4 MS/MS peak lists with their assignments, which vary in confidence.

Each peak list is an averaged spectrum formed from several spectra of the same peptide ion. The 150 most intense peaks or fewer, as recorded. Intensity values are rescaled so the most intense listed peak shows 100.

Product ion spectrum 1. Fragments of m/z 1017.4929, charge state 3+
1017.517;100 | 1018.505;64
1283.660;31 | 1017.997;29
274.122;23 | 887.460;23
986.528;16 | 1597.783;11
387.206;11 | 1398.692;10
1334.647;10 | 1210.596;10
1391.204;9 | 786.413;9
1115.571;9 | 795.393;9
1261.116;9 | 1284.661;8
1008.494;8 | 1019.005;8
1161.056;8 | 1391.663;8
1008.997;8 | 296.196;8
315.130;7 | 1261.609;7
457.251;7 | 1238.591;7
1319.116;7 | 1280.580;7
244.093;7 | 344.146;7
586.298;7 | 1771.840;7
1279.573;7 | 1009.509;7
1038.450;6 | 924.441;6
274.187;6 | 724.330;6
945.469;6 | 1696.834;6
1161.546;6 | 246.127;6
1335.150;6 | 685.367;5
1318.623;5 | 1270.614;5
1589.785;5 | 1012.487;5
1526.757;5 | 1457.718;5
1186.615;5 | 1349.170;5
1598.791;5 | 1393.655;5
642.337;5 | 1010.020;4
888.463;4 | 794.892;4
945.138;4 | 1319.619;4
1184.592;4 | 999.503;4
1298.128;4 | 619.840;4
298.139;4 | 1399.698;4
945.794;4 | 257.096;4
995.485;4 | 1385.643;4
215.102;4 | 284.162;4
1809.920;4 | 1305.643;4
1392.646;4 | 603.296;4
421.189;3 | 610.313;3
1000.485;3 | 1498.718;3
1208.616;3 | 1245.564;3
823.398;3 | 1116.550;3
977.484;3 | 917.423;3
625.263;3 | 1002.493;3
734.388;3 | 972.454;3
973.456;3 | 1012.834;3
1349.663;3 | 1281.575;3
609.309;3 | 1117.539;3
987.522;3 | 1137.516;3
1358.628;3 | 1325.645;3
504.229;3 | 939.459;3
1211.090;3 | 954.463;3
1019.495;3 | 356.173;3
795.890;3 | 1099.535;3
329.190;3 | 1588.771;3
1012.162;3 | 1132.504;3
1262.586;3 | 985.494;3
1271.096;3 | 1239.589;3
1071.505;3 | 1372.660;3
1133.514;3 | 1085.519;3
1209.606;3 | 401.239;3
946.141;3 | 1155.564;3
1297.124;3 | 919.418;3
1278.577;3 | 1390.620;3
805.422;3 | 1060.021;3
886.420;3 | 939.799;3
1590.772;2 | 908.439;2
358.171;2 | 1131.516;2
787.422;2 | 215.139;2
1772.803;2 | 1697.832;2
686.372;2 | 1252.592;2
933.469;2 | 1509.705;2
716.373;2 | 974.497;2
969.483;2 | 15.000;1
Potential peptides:
- VDEIATDVDKTPHAWYF[Deamidated]QQAGNGIFAR: 60%
Labelled peaks: 734.388 y7, 805.422 y8, 933.469 y9, 1372.660 y12, 215.102 b2, 344.146 b3, 995.485 b17++

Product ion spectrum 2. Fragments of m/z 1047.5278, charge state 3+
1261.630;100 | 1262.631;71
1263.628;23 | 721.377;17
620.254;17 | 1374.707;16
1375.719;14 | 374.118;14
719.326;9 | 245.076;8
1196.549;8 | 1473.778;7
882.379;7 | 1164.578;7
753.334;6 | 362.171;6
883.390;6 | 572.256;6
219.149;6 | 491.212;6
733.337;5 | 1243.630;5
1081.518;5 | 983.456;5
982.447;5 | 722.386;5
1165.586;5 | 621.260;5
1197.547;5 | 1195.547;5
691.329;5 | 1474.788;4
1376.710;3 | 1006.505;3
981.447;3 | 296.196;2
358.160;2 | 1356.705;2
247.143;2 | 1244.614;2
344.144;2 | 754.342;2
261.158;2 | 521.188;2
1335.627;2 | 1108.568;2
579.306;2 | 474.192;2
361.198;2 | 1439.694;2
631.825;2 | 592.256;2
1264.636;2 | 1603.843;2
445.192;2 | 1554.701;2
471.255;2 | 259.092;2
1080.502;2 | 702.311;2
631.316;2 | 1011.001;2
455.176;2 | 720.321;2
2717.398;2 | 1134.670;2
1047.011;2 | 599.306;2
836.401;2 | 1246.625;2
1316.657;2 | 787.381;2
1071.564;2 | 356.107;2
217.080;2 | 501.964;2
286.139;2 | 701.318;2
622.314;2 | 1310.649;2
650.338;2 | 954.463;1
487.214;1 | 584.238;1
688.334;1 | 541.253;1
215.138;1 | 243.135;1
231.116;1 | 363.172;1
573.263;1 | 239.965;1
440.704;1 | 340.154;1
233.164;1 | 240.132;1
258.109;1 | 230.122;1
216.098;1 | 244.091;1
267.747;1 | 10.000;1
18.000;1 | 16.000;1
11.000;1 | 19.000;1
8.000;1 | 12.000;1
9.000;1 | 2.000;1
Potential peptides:
- IDAN[HexNAc]FKRFVDEEVLPGTGLDAAAFWR: 90%
Labelled peaks: 361.198 y2, 579.306 y4, 650.338 y5, 721.377 y6, 836.401 y7, 1006.505 y9, 1164.578 y11, 1261.630 y12, 631.316 y12++, 1374.707 y13, 1473.778 y14, 1243.630 y12-H2O, 1244.614 y12-NH3, 622.314 y12-H2O++, 1356.705 y13-H2O, 216.098 internal-GTG, 217.080 internal-DE-CO, 219.149 internal-FV-CO, 245.076 internal-DE, 247.143 internal-FV, 258.109 internal-DAA, 259.092 internal-EE, 286.139 internal-GLD, 340.154 internal-EEV-H2O, 344.144 internal-VDE, 356.107 internal-DEE-H2O, 358.160 internal-EEV, 362.171 internal-FVD, 374.118 internal-DEE, 491.212 internal-FVDE, 541.253 internal-PGTGLD, 363.172 internal-FVD 13C, 631.825 y12++ 13C, 722.386 y6 13C, 1165.586 y11 13C, 1262.631 y12 13C, 1263.628 y12 13C2, 1264.636 y12 13C3, 1375.719 y13 13C, 1376.710 y13 13C2, 1474.788 y14 13C

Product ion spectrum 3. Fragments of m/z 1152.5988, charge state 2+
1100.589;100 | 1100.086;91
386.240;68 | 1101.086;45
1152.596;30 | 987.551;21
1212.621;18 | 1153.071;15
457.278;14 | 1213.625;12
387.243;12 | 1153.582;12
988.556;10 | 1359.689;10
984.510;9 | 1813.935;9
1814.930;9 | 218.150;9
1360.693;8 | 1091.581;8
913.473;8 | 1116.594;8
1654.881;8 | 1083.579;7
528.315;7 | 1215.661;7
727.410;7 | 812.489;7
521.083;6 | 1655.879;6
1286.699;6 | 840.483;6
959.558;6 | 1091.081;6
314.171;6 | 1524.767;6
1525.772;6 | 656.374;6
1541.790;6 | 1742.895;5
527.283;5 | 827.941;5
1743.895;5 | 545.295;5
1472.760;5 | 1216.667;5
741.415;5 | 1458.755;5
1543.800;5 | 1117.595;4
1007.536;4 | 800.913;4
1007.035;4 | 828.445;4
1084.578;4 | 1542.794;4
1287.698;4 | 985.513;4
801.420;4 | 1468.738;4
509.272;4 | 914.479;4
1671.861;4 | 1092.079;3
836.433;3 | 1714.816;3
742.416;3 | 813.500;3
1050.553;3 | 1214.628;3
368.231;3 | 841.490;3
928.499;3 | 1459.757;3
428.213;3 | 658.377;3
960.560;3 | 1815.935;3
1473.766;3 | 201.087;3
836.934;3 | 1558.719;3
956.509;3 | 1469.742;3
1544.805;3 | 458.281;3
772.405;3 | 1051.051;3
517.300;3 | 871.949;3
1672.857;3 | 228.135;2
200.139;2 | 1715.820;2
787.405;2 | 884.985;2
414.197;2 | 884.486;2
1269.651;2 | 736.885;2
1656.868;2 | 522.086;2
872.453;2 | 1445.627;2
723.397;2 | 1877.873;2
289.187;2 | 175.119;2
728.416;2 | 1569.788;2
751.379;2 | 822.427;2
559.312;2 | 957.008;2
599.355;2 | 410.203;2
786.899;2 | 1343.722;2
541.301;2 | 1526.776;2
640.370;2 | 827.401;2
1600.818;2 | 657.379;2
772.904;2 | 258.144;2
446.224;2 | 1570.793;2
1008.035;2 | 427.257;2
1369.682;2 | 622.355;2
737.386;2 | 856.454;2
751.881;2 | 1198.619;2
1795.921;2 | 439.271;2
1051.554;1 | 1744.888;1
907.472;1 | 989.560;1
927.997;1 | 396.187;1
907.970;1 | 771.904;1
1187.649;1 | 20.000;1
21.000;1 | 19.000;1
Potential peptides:
- VSTGSLIM[Carbamyl]IFEVAGEAGAAAPAAK: 99%
Labelled peaks: 218.150 y2, 289.187 y3, 386.240 y4, 457.278 y5, 528.315 y6, 599.355 y7, 656.374 y8, 727.410 y9, 856.454 y10, 913.473 y11, 984.510 y12, 1083.579 y13, 1212.621 y14, 1359.689 y15, 736.885 y16++, 545.295 b6, 658.377 b7, 200.139 y2-H2O, 368.231 y4-H2O, 871.949 y18-NH3++, 927.997 y19-H2O++, 1050.553 y22-H2O++, 414.197 b5-H2O, 527.283 b6-H2O, 640.370 b7-H2O, 517.300 a6, 1152.596 precursor++, 228.135 internal-VAG, 258.144 internal-GSL, 387.243 y4 13C, 458.281 y5 13C, 657.379 y8 13C, 728.416 y9 13C, 737.386 y16++ 13C, 872.453 y18-NH3++ 13C, 914.479 y11 13C, 928.499 y19-H2O++ 13C, 985.513 y12 13C, 1051.051 y22-H2O++ 13C, 1051.554 y22-H2O++ 13C2, 1084.578 y13 13C, 1213.625 y14 13C, 1214.628 y14 13C2, 1360.693 y15 13C

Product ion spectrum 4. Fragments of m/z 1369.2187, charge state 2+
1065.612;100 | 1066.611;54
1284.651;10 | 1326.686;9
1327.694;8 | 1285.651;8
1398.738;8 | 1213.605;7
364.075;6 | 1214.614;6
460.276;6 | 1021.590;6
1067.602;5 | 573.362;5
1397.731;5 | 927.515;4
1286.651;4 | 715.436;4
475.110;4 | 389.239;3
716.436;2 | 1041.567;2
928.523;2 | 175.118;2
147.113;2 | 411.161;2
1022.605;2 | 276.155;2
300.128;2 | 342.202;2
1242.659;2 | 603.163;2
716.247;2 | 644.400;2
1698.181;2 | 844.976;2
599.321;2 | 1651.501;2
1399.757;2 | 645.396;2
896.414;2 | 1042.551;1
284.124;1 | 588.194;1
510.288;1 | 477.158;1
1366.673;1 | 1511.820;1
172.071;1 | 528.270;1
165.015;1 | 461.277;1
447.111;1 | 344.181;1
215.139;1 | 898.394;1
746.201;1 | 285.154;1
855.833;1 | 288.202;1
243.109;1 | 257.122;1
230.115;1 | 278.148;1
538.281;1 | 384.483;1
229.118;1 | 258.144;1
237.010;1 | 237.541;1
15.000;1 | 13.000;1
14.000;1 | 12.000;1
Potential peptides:
- LLREKGAQNGC[Carbamidomethyl]IIAGDNPDAALALEK: 99%
Labelled peaks: 147.113 y1, 276.155 y2, 389.239 y3, 460.276 y4, 573.362 y5, 644.400 y6, 715.436 y7, 927.515 y9, 1041.567 y10, 1213.605 y12, 1284.651 y13, 1397.731 y14, 1067.602 b10, 258.144 y2-H2O, 257.122 internal-GAQ, 284.124 internal-PDA, 300.128 internal-QNG, 461.277 y4 13C, 716.436 y7 13C, 928.523 y9 13C, 1214.614 y12 13C, 1285.651 y13 13C, 1286.651 y13 13C2, 1398.738 y14 13C, 1399.757 y14 13C2

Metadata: The sample was taken from Escherichia coli. The data were collected using HCD fragmentation.